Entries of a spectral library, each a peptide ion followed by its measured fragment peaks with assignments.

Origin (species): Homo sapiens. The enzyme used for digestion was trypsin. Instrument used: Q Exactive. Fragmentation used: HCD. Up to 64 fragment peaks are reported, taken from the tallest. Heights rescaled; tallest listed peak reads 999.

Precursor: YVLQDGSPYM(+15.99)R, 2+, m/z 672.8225
129.10 | 263; 131.12 | 79; 136.08 | 696 imm Y;
147.11 | 77; 168.60 | 170; 175.12 | 363 y1;
185.17 | 137; 192.14 | 55; 192.17 | 52;
192.19 | 80; 192.21 | 74; 192.23 | 73;
192.25 | 126; 192.27 | 127; 192.29 | 71;
192.30 | 47; 199.07 | 45; 201.12 | 47;
227.10 | 68; 228.14 | 197; 235.15 | 999 a2;
242.15 | 163 internal LQ; 244.13 | 55; 263.14 | 654 b2;
276.18 | 47; 300.16 | 200; 357.18 | 70 internal LQD;
358.21 | 74 b3-H2O; 374.17 | 143; 474.43 | 58;
474.54 | 71; 474.63 | 79; 474.72 | 147;
474.79 | 127; 474.85 | 121; 488.96 | 79;
489.04 | 66; 501.24 | 64; 518.28 | 216 y4-CH4SO;
582.27 | 264 y4; 630.37 | 80; 644.34 | 45;
656.38 | 53; 662.33 | 387 y6-CH4SO; 667.87 | 50;
669.31 | 48 y5; 726.32 | 259 y6; 729.32 | 50;
731.76 | 96; 731.88 | 95; 777.35 | 438;
841.36 | 332 y7; 888.40 | 51; 905.42 | 230 y8-CH4SO;
906.43 | 160; 929.87 | 48; 930.20 | 67;
930.41 | 67; 952.39 | 156 y8-NH3; 969.42 | 193 y8;
1005.95 | 44; 1018.50 | 443; 1082.51 | 142 y9;
1118.54 | 46
Match confidence: 0.99

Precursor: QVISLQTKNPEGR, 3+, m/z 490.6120
120.08 | 539; 129.07 | 179; 129.10 | 999;
130.09 | 222; 136.08 | 952; 143.12 | 452;
147.11 | 333; 152.07 | 459; 155.08 | 96;
158.09 | 175 y1-NH3; 173.09 | 568; 173.13 | 732;
175.12 | 898 y1; 182.13 | 220; 183.11 | 284;
183.13 | 100; 187.15 | 281; 192.78 | 124;
199.07 | 105; 199.18 | 300; 200.14 | 326 a2;
201.09 | 256; 201.13 | 379; 209.09 | 95;
210.13 | 108 b2-H2O; 215.14 | 210; 227.18 | 112;
232.14 | 254 y2; 233.17 | 101; 244.17 | 361;
341.67 | 231; 404.19 | 215; 415.14 | 95;
440.22 | 198; 441.22 | 226; 456.25 | 176;
458.24 | 618 y4; 459.78 | 107; 460.73 | 346;
469.23 | 252; 475.93 | 102; 476.03 | 109;
476.11 | 166; 482.24 | 95; 484.26 | 349;
509.30 | 660; 517.30 | 330; 522.29 | 96;
532.33 | 584; 533.34 | 153; 548.32 | 184;
565.31 | 314 y10++; 572.28 | 427 y5; 585.37 | 230;
627.34 | 254; 650.36 | 174; 653.31 | 267;
670.85 | 97; 698.46 | 239; 700.38 | 180 y6;
735.49 | 124; 779.40 | 281; 781.50 | 162;
801.43 | 353 y7
Match confidence: 0.99

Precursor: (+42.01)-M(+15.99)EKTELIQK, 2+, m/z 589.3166
129.07 | 75; 129.10 | 999 y1-H2O; 130.09 | 341 y1-NH3;
147.11 | 467 y1; 173.13 | 60; 175.12 | 250;
185.17 | 71; 186.09 | 163; 190.05 | 554 b1;
192.15 | 61; 192.18 | 79; 192.42 | 92;
192.44 | 175; 192.45 | 133; 192.47 | 87;
192.48 | 73; 222.12 | 59; 239.15 | 133;
240.14 | 570; 242.15 | 138; 257.16 | 399 y2-H2O;
258.15 | 824 y2-NH3; 275.17 | 341 y2; 283.14 | 62;
344.18 | 246 internal TEL; 353.22 | 79; 388.26 | 178 y3;
447.20 | 69 b3; 448.74 | 95; 457.27 | 90 internal TELI;
472.28 | 73 internal KTEL; 474.52 | 71; 474.62 | 62;
475.17 | 114; 475.24 | 182; 475.30 | 141;
489.06 | 95; 501.34 | 96 y4; 545.34 | 82;
548.81 | 72; 557.31 | 465 p-CH4SO++; 601.32 | 95;
620.31 | 58; 630.39 | 74 y5; 659.28 | 62 b5-H2O;
670.37 | 82; 677.29 | 216 b5; 696.40 | 64;
708.36 | 59; 714.41 | 159 y6-NH3; 726.37 | 59 b6-CH4SO;
731.44 | 506 y6; 735.33 | 185; 735.44 | 59;
762.37 | 62 a6; 772.36 | 79 b6-H2O; 790.37 | 293 b6;
821.44 | 72; 839.46 | 165 b7-CH4SO; 896.47 | 286;
903.45 | 71 b7; 931.39 | 61; 988.58 | 164 y8;
1126.56 | 155
Match confidence: 0.99

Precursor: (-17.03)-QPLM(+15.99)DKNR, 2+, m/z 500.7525
129.10 | 999; 130.09 | 258; 136.08 | 146;
141.10 | 57; 147.11 | 504; 158.09 | 66 y1-NH3;
169.10 | 52; 175.12 | 749 y1; 181.10 | 247 a2;
183.11 | 52; 185.17 | 112; 192.47 | 57;
192.49 | 62; 192.53 | 53; 197.13 | 103;
199.18 | 437; 200.14 | 57; 201.13 | 56;
209.09 | 236 b2; 215.14 | 59; 218.15 | 356;
227.18 | 399; 240.14 | 266; 242.15 | 134;
253.19 | 195; 257.16 | 64; 258.15 | 748;
260.20 | 157; 266.08 | 187; 276.16 | 777;
284.20 | 262; 289.16 | 200 y2; 294.18 | 166 a3;
308.17 | 108 y5-CH4SO++; 327.24 | 105; 331.24 | 50;
334.14 | 54; 340.17 | 116 y5++; 343.20 | 205;
355.24 | 133; 356.22 | 67; 357.25 | 51;
364.71 | 111; 388.26 | 67; 389.24 | 218;
400.29 | 151; 414.24 | 130; 417.26 | 377 y3;
428.29 | 370; 460.24 | 54; 468.22 | 51;
468.75 | 912 p-CH4SO++; 471.33 | 489; 475.14 | 61;
475.39 | 56; 475.46 | 94; 475.52 | 56;
489.36 | 104; 489.44 | 50; 532.29 | 405 y4;
615.32 | 291 y5-CH4SO; 728.41 | 159 y6-CH4SO; 729.42 | 58;
735.26 | 86
Match confidence: 0.99